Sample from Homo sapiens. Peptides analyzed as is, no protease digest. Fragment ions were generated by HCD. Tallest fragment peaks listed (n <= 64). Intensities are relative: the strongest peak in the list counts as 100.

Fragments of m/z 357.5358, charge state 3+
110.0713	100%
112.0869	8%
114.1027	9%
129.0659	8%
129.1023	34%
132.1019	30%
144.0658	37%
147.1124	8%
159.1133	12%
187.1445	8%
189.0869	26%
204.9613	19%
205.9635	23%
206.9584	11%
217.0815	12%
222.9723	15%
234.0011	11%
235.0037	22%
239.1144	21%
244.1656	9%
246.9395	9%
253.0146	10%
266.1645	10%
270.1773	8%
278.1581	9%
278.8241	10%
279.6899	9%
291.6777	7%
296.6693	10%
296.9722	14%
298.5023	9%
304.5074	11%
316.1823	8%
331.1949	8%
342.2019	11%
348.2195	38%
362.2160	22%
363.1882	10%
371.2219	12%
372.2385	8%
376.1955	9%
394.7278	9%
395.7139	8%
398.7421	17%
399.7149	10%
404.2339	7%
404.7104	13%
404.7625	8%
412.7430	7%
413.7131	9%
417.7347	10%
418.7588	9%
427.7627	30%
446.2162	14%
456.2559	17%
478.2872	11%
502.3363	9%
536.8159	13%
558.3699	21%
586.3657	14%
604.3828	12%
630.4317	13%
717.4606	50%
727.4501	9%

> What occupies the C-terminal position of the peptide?
Leucine or isoleucine, symbol L/I.

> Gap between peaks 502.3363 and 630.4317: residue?
Delta = 128.0954; match: lysine (K) (residue mass 128.0950).

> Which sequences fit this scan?
DTHSKRTLL, 99%

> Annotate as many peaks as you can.
132.1019 = y1; 502.3363 = y4; 630.4317 = y5; 717.4606 = y6; 427.7627 = y7++; 478.2872 = y8++; 217.0815 = b2; 363.1882 = b6++; 413.7131 = b7++; 418.7588 = y7-H2O++; 404.7104 = b7-H2O++; 189.0869 = a2; 110.0713 = imm H; 112.0869 = imm R-NH3

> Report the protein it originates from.
Vimentin (VIM, P08670), residues 435 to 443.